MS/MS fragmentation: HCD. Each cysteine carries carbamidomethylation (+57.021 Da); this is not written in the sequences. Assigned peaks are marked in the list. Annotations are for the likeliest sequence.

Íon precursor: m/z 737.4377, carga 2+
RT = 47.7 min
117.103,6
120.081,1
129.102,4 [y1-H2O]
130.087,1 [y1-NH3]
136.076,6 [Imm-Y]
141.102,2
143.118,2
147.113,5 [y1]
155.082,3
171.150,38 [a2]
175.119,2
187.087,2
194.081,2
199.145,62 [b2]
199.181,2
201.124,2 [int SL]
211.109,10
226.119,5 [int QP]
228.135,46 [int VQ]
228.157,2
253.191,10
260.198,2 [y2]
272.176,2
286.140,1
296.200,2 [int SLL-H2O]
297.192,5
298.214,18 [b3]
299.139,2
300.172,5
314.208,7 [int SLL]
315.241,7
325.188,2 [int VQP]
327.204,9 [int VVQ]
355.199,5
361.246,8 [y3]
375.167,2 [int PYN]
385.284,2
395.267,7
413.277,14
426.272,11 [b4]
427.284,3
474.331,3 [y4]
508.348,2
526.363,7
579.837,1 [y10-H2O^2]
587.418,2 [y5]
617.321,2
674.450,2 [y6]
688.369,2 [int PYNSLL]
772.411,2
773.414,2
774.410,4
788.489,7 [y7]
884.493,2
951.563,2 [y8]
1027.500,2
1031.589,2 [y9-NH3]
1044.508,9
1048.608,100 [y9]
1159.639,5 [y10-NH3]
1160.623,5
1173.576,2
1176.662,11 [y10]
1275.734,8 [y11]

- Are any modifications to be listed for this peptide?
  No modification to report.

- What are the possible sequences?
    VVVQPYNSLLTLK (99%)

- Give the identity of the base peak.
  m/z 1048.608 is assigned as y9, that is, the last 9 residues (PYNSLLTLK), charge 1+.

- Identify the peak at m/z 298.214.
  The ion observed at m/z 298.214 is b3. It represents the first 3 residues (VVV), charge 1+.

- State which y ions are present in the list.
  y1, y2, y3, y4, y5, y6, y7, y8, y9, y10 and y11.